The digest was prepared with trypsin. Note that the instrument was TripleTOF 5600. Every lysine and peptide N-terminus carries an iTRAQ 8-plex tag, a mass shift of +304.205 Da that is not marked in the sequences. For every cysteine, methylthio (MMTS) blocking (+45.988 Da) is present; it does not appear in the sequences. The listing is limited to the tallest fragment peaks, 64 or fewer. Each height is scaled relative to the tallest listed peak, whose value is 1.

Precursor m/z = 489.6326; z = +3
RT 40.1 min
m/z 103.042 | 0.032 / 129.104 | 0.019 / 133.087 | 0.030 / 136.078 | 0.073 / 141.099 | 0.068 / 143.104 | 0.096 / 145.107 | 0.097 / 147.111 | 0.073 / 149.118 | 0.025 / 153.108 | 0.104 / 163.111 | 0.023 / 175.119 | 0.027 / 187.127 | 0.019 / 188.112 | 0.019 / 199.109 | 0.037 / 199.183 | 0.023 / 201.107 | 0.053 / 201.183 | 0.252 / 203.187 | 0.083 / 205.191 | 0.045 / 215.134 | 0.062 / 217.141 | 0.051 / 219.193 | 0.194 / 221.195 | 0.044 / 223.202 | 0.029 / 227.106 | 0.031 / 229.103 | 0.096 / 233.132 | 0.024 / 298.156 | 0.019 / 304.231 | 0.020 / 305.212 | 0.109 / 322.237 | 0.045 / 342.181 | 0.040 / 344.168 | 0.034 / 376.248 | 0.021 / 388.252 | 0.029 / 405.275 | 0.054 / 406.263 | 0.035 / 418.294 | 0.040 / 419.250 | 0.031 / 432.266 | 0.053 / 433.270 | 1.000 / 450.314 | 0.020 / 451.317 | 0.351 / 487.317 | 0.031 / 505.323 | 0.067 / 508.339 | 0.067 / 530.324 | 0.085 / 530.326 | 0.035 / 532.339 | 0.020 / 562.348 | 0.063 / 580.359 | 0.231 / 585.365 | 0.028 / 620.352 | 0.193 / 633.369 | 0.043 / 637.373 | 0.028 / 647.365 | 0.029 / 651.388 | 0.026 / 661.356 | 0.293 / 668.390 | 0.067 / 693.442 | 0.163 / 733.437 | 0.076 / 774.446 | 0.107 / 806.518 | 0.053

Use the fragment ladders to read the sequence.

Charge 3+ and m/z 489.6326 put the neutral mass of the precursor at 1465.876 Da.

Beginning at water plus a proton (19.018), read the y ions from the C-terminus:
y1 451.317: +432.299 = K(+304.21)
y2 580.359: +129.042 = E
y3 693.442: +113.083 = L/I
y4 806.518: +113.076 = L/I
End of the y ladder to MH+: 660.37 = a stretch that the mass alone does not identify

b series | from N-terminus | start H+ (1.007):
b1 433.270: +432.263 = Q with the terminal +304.21
b2 530.324: +97.054 = P
b3 661.356: +131.032 = M
b4 774.446: +113.090 = L/I
Beyond the last b ion, up to the whole peptide (MH+, less water): 674.43 = a stretch that the mass alone does not identify

The match is the peptide QPMILEK. Its calculated mass is 1465.879 Da. The steps do not tell L from I, so the letters chosen there are not shown by the ladders.

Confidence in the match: almost certain, 99%
Ion assignments:
- 305.212: cleaved tag
- 342.181: int PMI
- 405.275: a1+
- 433.270: b1+
- 451.317: y1+
- 530.324: b2+
- 562.348: y2-H2O+
- 580.359: y2+
- 633.369: a3+
- 661.356: b3+
- 693.442: y3+
- 774.446: b4+
- 806.518: y4+